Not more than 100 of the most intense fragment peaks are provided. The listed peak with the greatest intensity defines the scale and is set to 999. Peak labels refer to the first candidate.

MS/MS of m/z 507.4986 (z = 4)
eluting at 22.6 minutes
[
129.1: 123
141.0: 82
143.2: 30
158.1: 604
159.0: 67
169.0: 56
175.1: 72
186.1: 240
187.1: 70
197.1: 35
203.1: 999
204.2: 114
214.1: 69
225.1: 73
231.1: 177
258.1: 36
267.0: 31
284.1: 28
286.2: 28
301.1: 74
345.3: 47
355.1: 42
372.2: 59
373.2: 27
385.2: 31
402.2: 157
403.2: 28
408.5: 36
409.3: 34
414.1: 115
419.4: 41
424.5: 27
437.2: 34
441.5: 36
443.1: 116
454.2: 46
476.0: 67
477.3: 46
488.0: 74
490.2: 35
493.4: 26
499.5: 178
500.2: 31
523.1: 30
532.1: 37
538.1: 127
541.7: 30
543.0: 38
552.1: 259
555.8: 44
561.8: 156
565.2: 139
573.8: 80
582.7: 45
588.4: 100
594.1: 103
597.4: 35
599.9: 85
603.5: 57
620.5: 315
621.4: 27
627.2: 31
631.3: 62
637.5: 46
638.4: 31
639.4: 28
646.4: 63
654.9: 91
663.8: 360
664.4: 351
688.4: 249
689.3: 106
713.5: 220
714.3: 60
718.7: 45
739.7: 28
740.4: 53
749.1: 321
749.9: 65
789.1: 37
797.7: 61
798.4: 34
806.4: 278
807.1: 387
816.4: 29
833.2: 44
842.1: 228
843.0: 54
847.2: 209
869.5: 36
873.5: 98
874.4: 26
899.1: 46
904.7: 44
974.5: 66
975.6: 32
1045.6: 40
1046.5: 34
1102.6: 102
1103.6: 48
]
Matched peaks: y1 +R at 175.1 | y3 +QV at 402.2 | y5 +ND at 631.3 | y6 +G at 688.4 | y7 +K at 816.4 | y8 +G at 873.5 | y9 +T at 974.5 | y10 +A at 1045.6 | y11 +G at 1102.6 | y11++ at 552.1 | y12++ +H at 620.5 | y12+++ at 414.1 | y13++ +S at 663.8 | y13+++ at 443.1 | y14++ +V at 713.5 | y15++ +A at 749.1 | y16++ +D at 806.4 | y16+++ at 538.1 | y17++ +A at 842.1 | y17+++ at 561.8 | y18+++ +N at 599.9 | b2 +MV at 231.1 | y1-NH3 at 158.1 | y13-H2O++ at 654.9 | a2 at 203.1 | y3 isotope at 403.2 | y6 isotope at 689.3 | y8 isotope at 874.4 | y9 isotope at 975.6 | y10 isotope at 1046.5 | y11 isotope at 1103.6
Sequence: MVNADAVSHGATGKGNDQVR, probability 99%
Calculated monoisotopic mass: 2025.9650 Da
Mass error: +0.1 ppm
Intensity explained: 55%
Cleavages seen: 16 of 19
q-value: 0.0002
Measured neutral mass: 2025.965 Da
Order taken from the database: M1-V2, N16-D17, Q18-V19

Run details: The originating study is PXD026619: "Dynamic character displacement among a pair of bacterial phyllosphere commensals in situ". Species in the dataset: Rhizobium sp. Leaf68 and Sphingomonas sp. Leaf257. Digestion of the proteins employed trypsin. For these measurements the instrument was Orbitrap Fusion and fragmentation was done by HCD. Fragments were measured at unit resolution, so match them within 0.5 m/z.